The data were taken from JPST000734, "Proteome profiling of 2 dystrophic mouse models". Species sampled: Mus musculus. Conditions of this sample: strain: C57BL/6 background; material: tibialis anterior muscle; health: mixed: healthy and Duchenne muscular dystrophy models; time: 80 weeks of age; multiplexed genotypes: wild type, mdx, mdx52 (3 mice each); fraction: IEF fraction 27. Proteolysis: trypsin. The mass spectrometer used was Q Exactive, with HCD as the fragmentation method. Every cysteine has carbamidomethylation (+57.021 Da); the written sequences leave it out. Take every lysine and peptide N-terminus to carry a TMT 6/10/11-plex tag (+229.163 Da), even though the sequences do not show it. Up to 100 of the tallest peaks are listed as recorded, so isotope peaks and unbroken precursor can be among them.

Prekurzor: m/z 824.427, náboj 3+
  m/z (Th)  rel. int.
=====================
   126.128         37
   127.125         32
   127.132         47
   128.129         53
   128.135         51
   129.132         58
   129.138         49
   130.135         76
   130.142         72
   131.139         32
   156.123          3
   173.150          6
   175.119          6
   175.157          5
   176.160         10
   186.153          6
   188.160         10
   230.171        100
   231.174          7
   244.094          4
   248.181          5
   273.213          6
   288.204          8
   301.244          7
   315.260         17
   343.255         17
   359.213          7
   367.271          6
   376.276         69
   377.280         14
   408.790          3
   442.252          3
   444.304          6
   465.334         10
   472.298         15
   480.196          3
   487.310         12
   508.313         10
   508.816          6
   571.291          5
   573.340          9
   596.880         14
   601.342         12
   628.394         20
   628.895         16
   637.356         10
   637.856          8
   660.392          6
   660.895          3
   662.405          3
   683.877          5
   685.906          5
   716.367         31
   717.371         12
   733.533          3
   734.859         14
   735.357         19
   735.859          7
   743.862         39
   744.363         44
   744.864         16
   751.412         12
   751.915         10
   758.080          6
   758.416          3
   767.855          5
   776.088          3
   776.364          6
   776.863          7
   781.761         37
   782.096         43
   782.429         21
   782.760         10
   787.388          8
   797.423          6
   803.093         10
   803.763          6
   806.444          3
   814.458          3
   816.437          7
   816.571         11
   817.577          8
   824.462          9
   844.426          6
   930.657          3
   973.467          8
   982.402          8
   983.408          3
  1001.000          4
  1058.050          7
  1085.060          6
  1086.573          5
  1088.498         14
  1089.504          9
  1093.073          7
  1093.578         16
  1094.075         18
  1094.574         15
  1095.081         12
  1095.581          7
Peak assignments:
* 126.128 = tag reporter
* 127.125 = tag reporter
* 127.132 = tag reporter
* 128.129 = tag reporter
* 128.135 = tag reporter
* 129.132 = tag reporter
* 129.138 = tag reporter
* 130.135 = tag reporter
* 130.142 = tag reporter
* 131.139 = tag reporter
* 230.171 = cleaved tag
* 231.174 = cleaved tag isotope
* 315.260 = a1
* 343.255 = b1
* 367.271 = y2^2
* 376.276 = y1
* 377.280 = y1 isotope
* 444.304 = a2
* 472.298 = b2
* 573.340 = a3
* 601.342 = b3
* 683.877 = y7-NH3^2
* 716.367 = b4
* 717.371 = b4 isotope
* 733.533 = y2
* 803.093 = parent-CH4SO^3
* 816.571 = y3-CH4SO
* 817.577 = y3-CH4SO isotope
* 844.426 = b5
* 973.467 = b6
* 1088.498 = b7
* 1089.504 = b7 isotope
Matches: {"LEEDQEDM(ox)NELM(ox)KK": "firm"}
Modifications: oxidation on M8 and oxidation on M12 | Chemical formula: C95[13C]12H178N21[15N]3O37S2 | Monoisotopic mass: 2470.2540 Da | Backbone bonds with an ion: 9 of 13 | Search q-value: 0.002 | Protein: Unconventional myosin-XVIIIa (Myo18a, Q9JMH9) | Observed mass: 2470.259 Da | Residues whose order the peaks leave open: M8-M12